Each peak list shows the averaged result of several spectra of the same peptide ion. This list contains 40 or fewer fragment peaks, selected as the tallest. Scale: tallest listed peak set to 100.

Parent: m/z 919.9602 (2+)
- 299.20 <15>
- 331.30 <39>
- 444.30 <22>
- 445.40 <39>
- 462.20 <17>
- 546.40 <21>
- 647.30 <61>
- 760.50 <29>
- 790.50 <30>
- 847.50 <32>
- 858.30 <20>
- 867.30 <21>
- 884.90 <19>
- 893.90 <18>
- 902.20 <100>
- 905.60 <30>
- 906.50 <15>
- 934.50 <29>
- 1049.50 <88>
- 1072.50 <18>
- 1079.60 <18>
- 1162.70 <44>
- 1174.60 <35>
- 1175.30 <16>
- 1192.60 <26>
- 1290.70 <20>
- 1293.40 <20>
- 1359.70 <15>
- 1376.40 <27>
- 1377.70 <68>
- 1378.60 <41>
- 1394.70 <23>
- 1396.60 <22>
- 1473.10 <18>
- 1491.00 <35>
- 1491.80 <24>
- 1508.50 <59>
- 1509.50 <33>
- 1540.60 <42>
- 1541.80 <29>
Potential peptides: {"NLAYSQLDSSLTTNPSK": 0.99}
Modified residues: none | Elemental formula: C78H127N21O30 | Matched intensity: 70%
Labelled peaks:
b3 299.20
y3 331.30
b4-H2O 444.30
y4 445.40
b4 462.20
y5 546.40
y6 647.30
y7 760.50
b7 790.50
y8 847.50
b8 905.60
b8 13C 906.50
y9 934.50
y10 1049.50
b10 1079.60
y11 1162.70
b11-H2O 1174.60
b11 1192.60
y12 1290.70
y13-H2O 1359.70
y13 1377.70
y13 13C 1378.60
b13 1394.70
b14 1508.50
b14 13C 1509.50
y14 1540.60

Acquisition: Organism: Schizosaccharomyces pombe. The experiment used CID for fragmentation. Expect fragment mass errors of up to 0.5 m/z.